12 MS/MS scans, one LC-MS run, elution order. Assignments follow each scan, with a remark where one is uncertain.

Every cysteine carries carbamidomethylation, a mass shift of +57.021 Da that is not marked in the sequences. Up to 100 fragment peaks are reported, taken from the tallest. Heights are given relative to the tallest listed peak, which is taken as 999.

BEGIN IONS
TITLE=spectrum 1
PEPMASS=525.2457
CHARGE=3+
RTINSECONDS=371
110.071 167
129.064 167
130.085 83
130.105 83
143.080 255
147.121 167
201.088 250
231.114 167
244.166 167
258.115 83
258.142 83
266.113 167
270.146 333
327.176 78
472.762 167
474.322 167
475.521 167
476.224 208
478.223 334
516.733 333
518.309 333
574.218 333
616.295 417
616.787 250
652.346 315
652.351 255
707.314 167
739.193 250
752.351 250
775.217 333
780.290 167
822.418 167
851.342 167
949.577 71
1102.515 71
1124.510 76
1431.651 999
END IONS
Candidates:
  AAAEEFTSDPKHDR - 60%
  another sequence or form - 40%
Marked peaks: y12 (1431.651), y10^2+ (616.295), y5 (652.351), b2 (143.080), Imm-H (110.071), y12-H2O^2+ (707.314), y9 (1102.515)

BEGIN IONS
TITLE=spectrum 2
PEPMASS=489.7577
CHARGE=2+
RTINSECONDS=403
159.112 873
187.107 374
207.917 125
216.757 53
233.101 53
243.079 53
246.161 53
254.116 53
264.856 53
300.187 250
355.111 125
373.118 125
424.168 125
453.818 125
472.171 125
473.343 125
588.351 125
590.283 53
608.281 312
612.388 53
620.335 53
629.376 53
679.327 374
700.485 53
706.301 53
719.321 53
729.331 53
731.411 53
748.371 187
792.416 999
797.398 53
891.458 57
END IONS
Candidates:
  SVLASTSADK - 55%
  another sequence or form - 45%
Marked peaks: y8 (792.416), a2 (159.112), b2 (187.107), y7 (679.327), y6 (608.281), b3 (300.187), y6-H2O (590.283)

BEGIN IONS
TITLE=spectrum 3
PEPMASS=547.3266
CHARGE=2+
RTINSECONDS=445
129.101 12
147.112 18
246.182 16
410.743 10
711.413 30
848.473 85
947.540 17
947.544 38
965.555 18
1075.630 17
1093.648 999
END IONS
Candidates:
  VNLRVEHVK - 90%
Elemental formula: C48H84N16O13
Order not shown by the fragments: V1-E6
Marked peaks: prec (1093.648), b7 (848.473), b8 (947.544), b6 (711.413), y1 (147.112), y2 (246.182), y1-H2O (129.101)

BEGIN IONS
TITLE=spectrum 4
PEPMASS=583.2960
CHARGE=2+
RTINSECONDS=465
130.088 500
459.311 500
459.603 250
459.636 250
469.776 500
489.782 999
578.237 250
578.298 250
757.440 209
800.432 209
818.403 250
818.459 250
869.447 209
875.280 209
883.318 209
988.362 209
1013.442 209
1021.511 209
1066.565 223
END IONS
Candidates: unassigned

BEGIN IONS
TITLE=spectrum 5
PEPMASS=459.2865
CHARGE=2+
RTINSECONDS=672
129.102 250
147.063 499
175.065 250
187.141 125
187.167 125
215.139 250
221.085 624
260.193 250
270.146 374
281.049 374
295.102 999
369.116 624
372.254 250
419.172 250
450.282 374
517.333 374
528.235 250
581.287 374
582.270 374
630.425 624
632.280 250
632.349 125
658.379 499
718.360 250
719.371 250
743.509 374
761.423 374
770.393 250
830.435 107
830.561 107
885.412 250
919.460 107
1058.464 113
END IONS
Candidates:
  SSIIKELK - 80%
  another sequence or form - 20%
Marked peaks: y5 (630.425), b6 (658.379), b3-H2O (270.146), prec-H2O^2+ (450.282), y4 (517.333), y6 (743.509), y1-H2O (129.102), y2 (260.193), y6^2+ (372.254)

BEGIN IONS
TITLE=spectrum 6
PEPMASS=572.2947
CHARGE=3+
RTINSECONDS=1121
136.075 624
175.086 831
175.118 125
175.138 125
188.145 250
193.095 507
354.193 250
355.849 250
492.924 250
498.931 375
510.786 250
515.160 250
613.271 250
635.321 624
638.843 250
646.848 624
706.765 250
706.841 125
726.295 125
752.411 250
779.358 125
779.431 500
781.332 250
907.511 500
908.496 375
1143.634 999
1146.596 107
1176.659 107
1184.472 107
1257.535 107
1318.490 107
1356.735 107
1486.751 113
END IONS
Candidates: none found

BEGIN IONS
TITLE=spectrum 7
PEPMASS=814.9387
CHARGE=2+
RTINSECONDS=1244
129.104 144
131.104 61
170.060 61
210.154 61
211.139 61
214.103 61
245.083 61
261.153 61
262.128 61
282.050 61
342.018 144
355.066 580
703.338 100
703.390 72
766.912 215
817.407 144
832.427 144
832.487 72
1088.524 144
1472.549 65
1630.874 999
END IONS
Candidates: no peptide assigned

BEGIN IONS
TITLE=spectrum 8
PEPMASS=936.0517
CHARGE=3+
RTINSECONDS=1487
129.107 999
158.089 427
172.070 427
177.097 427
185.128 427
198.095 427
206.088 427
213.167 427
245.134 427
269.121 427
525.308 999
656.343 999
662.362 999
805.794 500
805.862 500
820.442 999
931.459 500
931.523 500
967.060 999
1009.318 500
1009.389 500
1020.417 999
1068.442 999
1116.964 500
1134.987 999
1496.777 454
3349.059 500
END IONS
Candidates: unidentified

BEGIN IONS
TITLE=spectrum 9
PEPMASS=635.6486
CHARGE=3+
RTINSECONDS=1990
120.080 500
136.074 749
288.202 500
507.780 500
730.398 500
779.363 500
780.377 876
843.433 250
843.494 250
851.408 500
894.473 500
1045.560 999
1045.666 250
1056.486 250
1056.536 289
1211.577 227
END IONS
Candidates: no confident match

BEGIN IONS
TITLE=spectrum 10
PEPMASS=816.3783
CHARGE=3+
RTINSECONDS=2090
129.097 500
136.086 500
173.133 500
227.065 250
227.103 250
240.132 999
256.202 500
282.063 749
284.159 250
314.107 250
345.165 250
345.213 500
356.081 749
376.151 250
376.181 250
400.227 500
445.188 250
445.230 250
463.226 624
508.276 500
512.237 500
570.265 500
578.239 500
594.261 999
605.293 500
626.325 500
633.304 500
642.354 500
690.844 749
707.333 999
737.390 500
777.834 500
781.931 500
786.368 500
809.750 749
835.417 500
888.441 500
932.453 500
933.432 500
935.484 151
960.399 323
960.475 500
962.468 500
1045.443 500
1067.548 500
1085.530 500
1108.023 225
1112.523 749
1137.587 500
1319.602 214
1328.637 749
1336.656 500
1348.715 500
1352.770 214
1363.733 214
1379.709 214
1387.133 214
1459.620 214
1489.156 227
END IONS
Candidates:
  FAGDLEFLPESEYNQLMSSNR - 80%
  another sequence or form - 20%
Marked peaks: y5 (594.261), y9 (1112.523), y4 (463.226), y13^2+ (777.834), y7 (835.417)

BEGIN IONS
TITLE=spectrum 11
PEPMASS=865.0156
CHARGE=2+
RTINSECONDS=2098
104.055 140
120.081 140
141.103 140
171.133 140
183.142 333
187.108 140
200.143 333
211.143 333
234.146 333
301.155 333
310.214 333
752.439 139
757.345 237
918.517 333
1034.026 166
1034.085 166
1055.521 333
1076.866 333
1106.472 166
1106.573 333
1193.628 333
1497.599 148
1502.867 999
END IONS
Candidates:
  LIPIVFQQAVTATISK - 60%
  another sequence or form - 40%
Marked peaks: y14 (1502.867), y2 (234.146), int PIV (310.214), y9 (918.517), Imm-F (120.081)

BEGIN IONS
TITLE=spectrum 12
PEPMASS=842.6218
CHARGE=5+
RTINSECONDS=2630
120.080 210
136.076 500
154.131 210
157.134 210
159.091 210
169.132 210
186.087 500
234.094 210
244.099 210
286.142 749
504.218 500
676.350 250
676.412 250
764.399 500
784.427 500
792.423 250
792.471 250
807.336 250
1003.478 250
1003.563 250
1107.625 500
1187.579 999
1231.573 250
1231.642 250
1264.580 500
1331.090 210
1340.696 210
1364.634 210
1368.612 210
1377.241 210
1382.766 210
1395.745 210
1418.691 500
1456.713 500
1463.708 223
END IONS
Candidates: unknown

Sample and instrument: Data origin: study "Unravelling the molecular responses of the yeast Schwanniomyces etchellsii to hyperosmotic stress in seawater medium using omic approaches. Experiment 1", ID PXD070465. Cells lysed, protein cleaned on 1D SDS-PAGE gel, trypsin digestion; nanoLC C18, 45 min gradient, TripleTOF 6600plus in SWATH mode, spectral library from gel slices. The sample: organism: Schwanniomyces etchellsii; strain: CECT 11406; material: yeast cells. The peptides result from digestion with trypsin. The instrument in this experiment was TripleTOF 6600+.